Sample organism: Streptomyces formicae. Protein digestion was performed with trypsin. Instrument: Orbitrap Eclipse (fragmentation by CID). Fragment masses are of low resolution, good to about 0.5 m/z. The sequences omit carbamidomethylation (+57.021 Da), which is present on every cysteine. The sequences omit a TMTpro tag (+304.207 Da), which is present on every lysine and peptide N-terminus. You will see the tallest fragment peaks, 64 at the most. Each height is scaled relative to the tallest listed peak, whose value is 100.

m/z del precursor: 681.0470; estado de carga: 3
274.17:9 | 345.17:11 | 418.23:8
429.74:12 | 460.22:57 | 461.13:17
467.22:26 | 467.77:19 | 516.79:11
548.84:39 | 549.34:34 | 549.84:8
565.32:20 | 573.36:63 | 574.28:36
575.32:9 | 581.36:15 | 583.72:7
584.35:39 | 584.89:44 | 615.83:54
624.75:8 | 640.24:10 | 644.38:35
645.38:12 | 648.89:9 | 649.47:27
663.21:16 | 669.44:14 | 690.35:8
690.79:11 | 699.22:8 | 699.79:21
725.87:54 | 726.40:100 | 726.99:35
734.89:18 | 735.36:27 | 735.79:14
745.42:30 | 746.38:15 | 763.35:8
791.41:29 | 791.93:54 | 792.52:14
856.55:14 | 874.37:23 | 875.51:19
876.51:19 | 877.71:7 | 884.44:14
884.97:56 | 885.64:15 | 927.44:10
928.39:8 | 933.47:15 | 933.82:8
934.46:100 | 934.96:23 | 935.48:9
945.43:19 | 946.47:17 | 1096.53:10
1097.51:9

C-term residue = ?
R (arginine).

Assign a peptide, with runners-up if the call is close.
LFPTLGYAETALDAVR, probability 0.99

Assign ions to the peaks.
- 274.17: y2+
- 345.17: y3+
- 418.23: b1+
- 460.22: y4+
- 461.13: y4+ iso1
- 565.32: b2+
- 573.36: y5+
- 583.72: y11++
- 584.35: b8++
- 644.38: y6+
- 645.38: y6+ iso1
- 648.89: b9++
- 699.22: b10++
- 725.87: b11-H2O++
- 734.89: b11++
- 745.42: y7+
- 746.38: y7+ iso1
- 763.35: b4+
- 791.93: b12++
- 874.37: y8+
- 884.97: b14++
- 927.44: y9-H2O+
- 933.47: b6+
- 934.46: b15++
- 945.43: y9+
- 1096.53: b7+
- 1097.51: b7+ iso1

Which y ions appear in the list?
y2, y3, y4, y5, y6, y7, y8, y9 and y11.

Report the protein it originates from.
UDP-glucose 6-dehydrogenase (KY5_3218c, A0A291Q9N8), residues 374 to 389.